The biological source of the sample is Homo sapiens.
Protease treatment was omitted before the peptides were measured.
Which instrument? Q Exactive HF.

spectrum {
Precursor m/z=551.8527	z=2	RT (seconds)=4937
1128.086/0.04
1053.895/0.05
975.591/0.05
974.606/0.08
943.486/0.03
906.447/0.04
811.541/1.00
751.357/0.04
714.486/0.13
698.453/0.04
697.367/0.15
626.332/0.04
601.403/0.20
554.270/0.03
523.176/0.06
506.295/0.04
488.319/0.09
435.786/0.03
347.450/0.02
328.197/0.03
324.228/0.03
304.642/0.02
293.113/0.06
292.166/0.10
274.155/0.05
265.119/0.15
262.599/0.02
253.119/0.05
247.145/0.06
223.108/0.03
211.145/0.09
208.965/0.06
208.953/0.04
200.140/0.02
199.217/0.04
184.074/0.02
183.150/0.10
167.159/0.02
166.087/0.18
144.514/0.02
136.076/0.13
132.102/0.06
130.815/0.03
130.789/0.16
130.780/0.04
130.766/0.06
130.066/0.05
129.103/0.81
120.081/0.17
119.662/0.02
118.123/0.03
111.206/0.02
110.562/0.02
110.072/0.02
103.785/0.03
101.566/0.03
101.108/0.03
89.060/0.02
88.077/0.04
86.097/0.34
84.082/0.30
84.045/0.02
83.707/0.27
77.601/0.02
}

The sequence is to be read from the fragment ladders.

Precursor (2+) at m/z 551.8527: neutral mass 1101.691 Da.

y series from the C-terminal end, starting value H2O + H+ (19.018):
y1 132.102: +113.084 = L/I
y 488.319: +356.217 = residues not identified by this step
y 601.403: +113.084 = L/I
y 714.486: +113.083 = L/I
y 811.541: +97.055 = P
y 974.606: +163.065 = Y
MH+ exceeds the last y ion by 128.09, corresponding to K

Putting the steps together: KYPLL[gap 356.217]L. This is not a full sequence. L stands for leucine or isoleucine, which have the same mass.

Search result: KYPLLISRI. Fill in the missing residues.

356.217: ISR, 356.217 by calculation
The peptide's calculated mass is 1101.691 Da.

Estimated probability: 99%
Identified fragments: 811.541 = y7, 86.097 = imm L/I, 84.082 = imm K-NH3, 601.403 = y5, 136.076 = imm Y, 714.486 = y6, 292.166 = b2, 488.319 = y4, 974.606 = y8, 132.102 = y1, 274.155 = b2-H2O, 101.108 = a1, 324.228 = int PLL